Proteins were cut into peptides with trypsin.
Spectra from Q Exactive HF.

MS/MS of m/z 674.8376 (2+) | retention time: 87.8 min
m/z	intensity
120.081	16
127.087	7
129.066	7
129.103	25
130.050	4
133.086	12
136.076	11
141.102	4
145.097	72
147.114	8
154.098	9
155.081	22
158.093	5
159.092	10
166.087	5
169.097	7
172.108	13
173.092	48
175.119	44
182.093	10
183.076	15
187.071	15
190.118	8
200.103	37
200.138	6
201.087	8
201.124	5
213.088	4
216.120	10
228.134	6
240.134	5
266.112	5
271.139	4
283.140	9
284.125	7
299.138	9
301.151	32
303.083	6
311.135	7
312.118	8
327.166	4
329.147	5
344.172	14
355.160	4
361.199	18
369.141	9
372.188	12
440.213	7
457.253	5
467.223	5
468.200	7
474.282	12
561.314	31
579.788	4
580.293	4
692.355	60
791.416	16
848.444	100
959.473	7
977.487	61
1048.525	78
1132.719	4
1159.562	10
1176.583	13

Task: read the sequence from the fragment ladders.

With m/z 674.8376 and charge 2+, the precursor has a neutral mass of 1347.661 Da.

y ladder as read from the C-terminus, with water plus a proton (19.018) as the base:
y1 175.119: +156.101 = R
y2 361.199: +186.080 = W
y3 474.282: +113.083 = L/I
y4 561.314: +87.032 = S
y5 692.355: +131.041 = M
y6 791.416: +99.061 = V
y7 848.444: +57.028 = G
y8 977.487: +129.043 = E
y9 1048.525: +71.038 = A
y10 1176.583: +128.058 = Q
The whole peptide (MH+) lies 172.08 above the last y ion, matching maybe A + T; order not shown

b ions, from the N-terminus, starting at a proton (1.007):
b2 173.092: +172.085 = maybe A + T; order not shown
b3 301.151: +128.059 = Q
b4 372.188: +71.037 = A

These singly charged ions give only part of the sequence: <172.085>QAEGVMSLWR. Leu and Ile weigh the same, so both are written L.

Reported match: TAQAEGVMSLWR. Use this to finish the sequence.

TA weighs 172.085, for the gap of 172.085.
Whole peptide: calculated 1347.661 Da, measured 1347.661.

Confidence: firm, 99%
Fragment assignments: 145.10 [a2], 155.08 [b2-H2O], 158.09 [y1-NH3], 159.09 [imm. W], 172.11 [internal AQ-CO], 173.09 [b2], 175.12 [y1], 183.08 [internal AE-H2O], 187.07 [internal EG], 200.10 [internal AQ], 201.09 [internal AE], 201.12 [internal SL], 271.14 [internal AQA], 283.14 [b3-H2O], 284.13 [b3-NH3], 301.15 [b3], 311.14 [internal QAE-H2O], 329.15 [internal QAE], 344.17 [y2-NH3], 355.16 [b4-NH3], 361.20 [y2], 372.19 [b4], 457.25 [y3-NH3], 474.28 [y3], 561.31 [y4], 579.79 [y10-H2O++], 580.29 [y10-H2O++ isotope], 692.36 [y5], 791.42 [y6], 848.44 [y7], 959.47 [y8-H2O], 977.49 [y8], 1048.53 [y9], 1159.56 [y10-NH3], 1176.58 [y10]